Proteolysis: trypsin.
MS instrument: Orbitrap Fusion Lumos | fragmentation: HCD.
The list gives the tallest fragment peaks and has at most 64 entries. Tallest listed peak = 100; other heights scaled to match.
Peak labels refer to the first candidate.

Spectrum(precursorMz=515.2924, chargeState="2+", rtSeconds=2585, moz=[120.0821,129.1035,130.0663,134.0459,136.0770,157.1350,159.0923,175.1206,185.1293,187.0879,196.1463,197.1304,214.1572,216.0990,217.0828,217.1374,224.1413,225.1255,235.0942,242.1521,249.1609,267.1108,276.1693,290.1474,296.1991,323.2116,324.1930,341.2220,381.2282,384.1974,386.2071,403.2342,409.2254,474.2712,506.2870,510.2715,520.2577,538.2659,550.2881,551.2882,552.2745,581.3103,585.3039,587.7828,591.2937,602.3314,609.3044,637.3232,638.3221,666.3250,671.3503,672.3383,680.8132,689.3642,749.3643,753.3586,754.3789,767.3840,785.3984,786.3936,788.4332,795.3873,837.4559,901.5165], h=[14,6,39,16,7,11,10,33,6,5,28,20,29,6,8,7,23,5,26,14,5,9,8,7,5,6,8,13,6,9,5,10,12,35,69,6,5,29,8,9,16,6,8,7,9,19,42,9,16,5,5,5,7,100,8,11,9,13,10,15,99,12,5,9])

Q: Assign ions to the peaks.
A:
157.1350: int(AL-CO)
175.1206: y1
185.1293: int(AL)
214.1572: a2
216.0990: int(SQ)
224.1413: b2-H2O
225.1255: b2-NH3
242.1521: b2
290.1474: y2
323.2116: b3-H2O
324.1930: b3-NH3
341.2220: b3
386.2071: y3-NH3
403.2342: y3
474.2712: y4
506.2870: precursor-H2O^2
585.3039: y5-NH3
602.3314: y5
671.3503: y6-H2O
672.3383: y6-NH3
689.3642: y6
788.4332: y7
837.4559: b8-H2O
901.5165: y8

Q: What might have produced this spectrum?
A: QLVSQALDR, probability 0.99

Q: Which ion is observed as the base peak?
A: At m/z 689.3642 the ion is y6, which denotes the last 6 residues (SQALDR), charge 1+.